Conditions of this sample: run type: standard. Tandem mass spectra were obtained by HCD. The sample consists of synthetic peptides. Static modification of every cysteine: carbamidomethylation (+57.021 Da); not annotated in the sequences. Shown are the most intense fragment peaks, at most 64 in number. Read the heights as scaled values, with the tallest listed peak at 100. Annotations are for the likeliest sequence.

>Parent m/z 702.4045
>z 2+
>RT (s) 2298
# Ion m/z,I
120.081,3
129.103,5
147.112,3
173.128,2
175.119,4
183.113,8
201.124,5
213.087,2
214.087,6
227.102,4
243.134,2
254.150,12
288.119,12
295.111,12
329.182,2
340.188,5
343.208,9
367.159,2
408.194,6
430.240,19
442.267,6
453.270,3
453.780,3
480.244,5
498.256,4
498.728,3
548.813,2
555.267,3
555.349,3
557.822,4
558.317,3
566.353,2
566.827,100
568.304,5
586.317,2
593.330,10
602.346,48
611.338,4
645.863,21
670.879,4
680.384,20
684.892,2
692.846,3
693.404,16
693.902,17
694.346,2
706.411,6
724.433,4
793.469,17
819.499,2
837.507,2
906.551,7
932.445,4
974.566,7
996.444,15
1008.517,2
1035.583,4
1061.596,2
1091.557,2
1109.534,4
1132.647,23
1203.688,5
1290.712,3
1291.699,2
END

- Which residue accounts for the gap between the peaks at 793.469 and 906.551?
  Between the peaks lies a gap of 113.082, matching leucine or isoleucine (L/I), for which the residue mass is 113.084.

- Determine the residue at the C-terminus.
  Arginine, R.

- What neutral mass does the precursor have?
  Evaluating 2 × (m/z − 1.00728) gives 1402.794 Da.

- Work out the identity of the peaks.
  175.119 y1 +R, 343.208 y3 +PA, 430.240 y4 +S, 680.384 y6 +LH, 793.469 y7 +L, 906.551 y8 +L, 453.780 y8++, 1132.647 y10 +PE, 566.827 y10++, 1203.688 y11 +A, 602.346 y11++, 1290.712 y12 +S, 645.863 y12++, 201.124 b2 +IS, 498.256 b5 +APE, 611.338 b6 +L, 837.507 b8 +LL, 974.566 b9 +H, 1061.596 b10 +S, 557.822 y10-H2O++, 558.317 y10-NH3++, 183.113 b2-H2O, 254.150 b3-H2O, 480.244 b5-H2O, 593.330 b6-H2O, 706.411 b7-H2O, 819.499 b8-H2O, 173.128 a2, 693.404 prec-H2O++, 227.102 internal-PE, 243.134 internal-EL, 340.188 internal-PEL, 453.270 internal-PELL, 566.353 internal-PELLL, 693.902 prec-H2O++ iso1

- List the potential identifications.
  ISAPELLLHSPAR, 99%

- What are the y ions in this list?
  y1, y3, y4, y6, y7, y8, y10, y11 and y12.

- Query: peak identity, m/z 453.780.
  The ion at m/z 453.780 is y8++, corresponding to the last 8 residues (LLLHSPAR), charge 2+.

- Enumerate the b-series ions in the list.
  b2, b5, b6, b8, b9 and b10.